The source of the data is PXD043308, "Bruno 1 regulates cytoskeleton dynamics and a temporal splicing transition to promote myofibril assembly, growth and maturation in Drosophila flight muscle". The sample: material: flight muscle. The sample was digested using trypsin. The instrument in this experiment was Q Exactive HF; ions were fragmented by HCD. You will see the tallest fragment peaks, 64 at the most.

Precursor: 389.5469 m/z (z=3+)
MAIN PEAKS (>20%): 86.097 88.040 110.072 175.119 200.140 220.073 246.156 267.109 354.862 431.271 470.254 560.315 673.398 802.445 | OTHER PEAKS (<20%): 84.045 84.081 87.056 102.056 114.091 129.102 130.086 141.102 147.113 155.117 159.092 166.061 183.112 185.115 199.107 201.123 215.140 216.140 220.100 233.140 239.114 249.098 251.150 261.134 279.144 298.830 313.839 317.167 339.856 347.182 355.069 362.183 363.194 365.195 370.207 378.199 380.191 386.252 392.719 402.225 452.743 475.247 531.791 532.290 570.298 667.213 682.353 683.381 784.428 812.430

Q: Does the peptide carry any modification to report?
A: Yes. Mods: carbamidomethylation on K7.

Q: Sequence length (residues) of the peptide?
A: The peptide has 9 residues.

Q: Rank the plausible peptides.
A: NIHEIEK[+57.0215]AR (prob. 90%)

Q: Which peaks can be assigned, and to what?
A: 110.072: Imm-H; 200.140: a2; 86.097: Imm-L/I; 673.398: y5; 470.254: y7++; 802.445: y6; 560.315: y4; 246.156: y2; 431.271: y3; 175.119: y1; 267.109: int(HE); 102.056: Imm-E; 313.839: y7+++; 87.056: a1; 239.114: int(HE-CO); 84.045: Imm-E-H2O; 392.719: y6-H2O++; 251.150: int(IH); 380.191: int(IHE); 784.428: y6-H2O; 249.098: int(HE-H2O); 365.195: b3; 362.183: int(IHE-H2O); 347.182: b3-H2O; 216.140: y3++